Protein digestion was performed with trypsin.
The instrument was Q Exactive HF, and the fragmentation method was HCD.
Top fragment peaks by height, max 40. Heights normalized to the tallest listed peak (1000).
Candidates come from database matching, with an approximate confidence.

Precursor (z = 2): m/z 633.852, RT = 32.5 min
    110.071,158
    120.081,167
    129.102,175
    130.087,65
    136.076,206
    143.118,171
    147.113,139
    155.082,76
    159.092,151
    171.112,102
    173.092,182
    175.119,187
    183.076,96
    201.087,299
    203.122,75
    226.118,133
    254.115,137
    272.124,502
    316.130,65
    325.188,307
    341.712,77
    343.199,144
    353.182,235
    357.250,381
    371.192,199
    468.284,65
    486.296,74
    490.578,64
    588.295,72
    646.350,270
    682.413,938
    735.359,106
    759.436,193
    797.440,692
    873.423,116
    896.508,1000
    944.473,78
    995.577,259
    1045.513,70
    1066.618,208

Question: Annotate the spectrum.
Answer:
  147.113 y1 +K
  357.250 y3 +PI
  486.296 y4 +E
  682.413 y6 +PV
  341.712 y6(2+)
  797.440 y7 +D
  896.508 y8 +V
  995.577 y9 +V
  1066.618 y10 +A
  201.087 b2 +EA
  272.124 b3 +A
  371.192 b4 +V
  129.102 y1-H2O
  130.087 y1-NH3
  468.284 y4-H2O
  183.076 b2-H2O
  254.115 b3-H2O
  353.182 b4-H2O
  173.092 a2
  343.199 a4
  143.118 AV-CO internal
  171.112 AV internal

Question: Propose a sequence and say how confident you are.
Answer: EAAVVDPVEPIK, confident, 99%